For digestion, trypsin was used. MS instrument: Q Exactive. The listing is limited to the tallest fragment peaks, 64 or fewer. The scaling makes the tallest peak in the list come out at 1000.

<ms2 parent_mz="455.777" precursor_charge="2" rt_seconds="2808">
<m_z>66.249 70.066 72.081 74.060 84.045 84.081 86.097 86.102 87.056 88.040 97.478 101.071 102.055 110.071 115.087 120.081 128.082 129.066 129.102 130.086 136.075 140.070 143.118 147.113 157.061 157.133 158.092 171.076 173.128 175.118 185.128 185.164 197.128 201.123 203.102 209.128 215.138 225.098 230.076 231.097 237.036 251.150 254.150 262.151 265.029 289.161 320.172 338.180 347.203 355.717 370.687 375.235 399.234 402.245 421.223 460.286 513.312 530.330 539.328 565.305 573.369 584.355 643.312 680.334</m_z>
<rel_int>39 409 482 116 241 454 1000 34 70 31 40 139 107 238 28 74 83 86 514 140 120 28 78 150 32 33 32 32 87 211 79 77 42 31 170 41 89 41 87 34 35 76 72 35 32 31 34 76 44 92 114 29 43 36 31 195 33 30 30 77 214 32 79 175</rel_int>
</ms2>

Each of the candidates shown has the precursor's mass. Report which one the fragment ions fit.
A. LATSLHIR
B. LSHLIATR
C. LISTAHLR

B
Matching b and y ions: 3 for A, 8 for B and 2 for C.

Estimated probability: 99%
Peak annotations: {"74.06": "T immonium", "86.10": "L/I immonium", "110.07": "H immonium", "158.09": "y1-NH3", "173.13": "a2", "175.12": "y1", "201.12": "b2", "320.17": "b3-H2O", "338.18": "b3", "347.20": "y3", "355.72": "y6^2+", "399.23": "y7^2+", "460.29": "y4", "573.37": "y5"}